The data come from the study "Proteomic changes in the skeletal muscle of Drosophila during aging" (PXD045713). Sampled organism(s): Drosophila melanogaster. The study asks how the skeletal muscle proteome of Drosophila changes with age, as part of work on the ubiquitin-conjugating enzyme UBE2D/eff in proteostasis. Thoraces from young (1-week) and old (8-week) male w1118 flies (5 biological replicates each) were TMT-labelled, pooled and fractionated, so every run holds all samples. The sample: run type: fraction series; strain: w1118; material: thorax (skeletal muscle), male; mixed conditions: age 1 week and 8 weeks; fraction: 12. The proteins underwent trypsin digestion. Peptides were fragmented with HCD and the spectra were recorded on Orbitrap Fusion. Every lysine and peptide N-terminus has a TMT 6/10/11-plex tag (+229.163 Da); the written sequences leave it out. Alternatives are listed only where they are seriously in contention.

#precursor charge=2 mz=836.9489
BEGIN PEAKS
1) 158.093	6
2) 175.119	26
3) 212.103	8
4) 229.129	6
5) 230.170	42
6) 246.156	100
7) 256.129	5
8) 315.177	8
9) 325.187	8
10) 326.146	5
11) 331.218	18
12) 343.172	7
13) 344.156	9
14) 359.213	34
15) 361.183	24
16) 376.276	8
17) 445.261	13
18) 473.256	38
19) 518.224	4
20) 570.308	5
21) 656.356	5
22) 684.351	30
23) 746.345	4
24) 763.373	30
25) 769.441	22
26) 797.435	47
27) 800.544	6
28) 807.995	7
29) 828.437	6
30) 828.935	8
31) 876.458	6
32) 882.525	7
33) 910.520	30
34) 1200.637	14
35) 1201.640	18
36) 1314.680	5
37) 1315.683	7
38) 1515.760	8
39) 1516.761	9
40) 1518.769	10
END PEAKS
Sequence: ENPNLIPSAFDAR
Estimated confidence: confident, 99%
Not ruled out: n/a
Calculated monoisotopic mass: 1671.8783 Da
Bonds covered: 9 of 12
From protein: RH49324p (COX5B, Q86NN8)
Protein positions: 102-114
Taxon: Drosophila melanogaster
Observed mass: 1671.883 Da
Order not fixed by the main ion series: P7-F10
Marked peaks:
175.119  y1
246.156  y2
361.183  y3
763.373  y7
876.458  y8
1200.637  y11
1314.680  y12
359.213  b1
473.256  b2
570.308  b3
684.351  b4
797.435  b5
910.520  b6
158.093  y1-NH3
229.129  y2-NH3
343.172  y3-H2O
344.156  y3-NH3
746.345  y7-NH3
331.218  a1
445.261  a2
656.356  a4
769.441  a5
882.525  a6
828.437  precursor-NH3^2
212.103  internal-NP
256.129  internal-PSA
325.187  internal-PNL
326.146  internal-NPN
518.224  internal-PSAFD
230.170  tag ion
828.935  precursor-NH3^2+i
1201.640  y11+i
1315.683  y12+i